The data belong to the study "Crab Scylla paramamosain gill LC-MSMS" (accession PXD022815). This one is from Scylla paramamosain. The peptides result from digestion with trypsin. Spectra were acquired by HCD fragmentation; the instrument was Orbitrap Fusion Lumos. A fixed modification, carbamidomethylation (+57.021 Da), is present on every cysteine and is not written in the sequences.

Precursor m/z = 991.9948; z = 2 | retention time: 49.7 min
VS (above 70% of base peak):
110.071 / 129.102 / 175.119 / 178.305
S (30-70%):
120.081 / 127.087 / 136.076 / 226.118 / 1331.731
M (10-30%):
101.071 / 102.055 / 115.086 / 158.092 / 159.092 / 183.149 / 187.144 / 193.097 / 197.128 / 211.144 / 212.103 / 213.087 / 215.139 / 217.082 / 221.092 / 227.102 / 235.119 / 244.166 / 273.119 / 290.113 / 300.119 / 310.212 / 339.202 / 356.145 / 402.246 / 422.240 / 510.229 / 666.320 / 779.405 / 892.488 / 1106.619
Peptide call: GYSETNPQLTILGVGYDR
Certainty: very likely, 90%
Alternative assignments: none in contention
Elemental formula: C87H135N23O30
Calculated mass: 1981.9745 Da
Share of listed intensity explained: 39%
Bonds covered: 8 of 17
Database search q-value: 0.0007
From protein: Hypoxia up-regulated protein 1 (O3P69_019419, A0AAW0SVQ2)
Location: 223-240
Species: Scylla paramamosain
Precursor neutral mass: 1981.975 Da
Peak assignments: 101.07 [imm Q], 102.06 [imm E], 136.08 [imm Y], 158.09 [y(1)-NH3], 175.12 [y(1)], 193.10 [a(2)], 221.09 [b(2)], 273.12 [y(2)-NH3], 290.11 [b(3)-H2O], 339.20 [int(PQL)], 510.23 [y(4)], 666.32 [y(6)], 779.41 [y(7)], 892.49 [y(8)], 1106.62 [y(10)], 1331.73 [y(12)]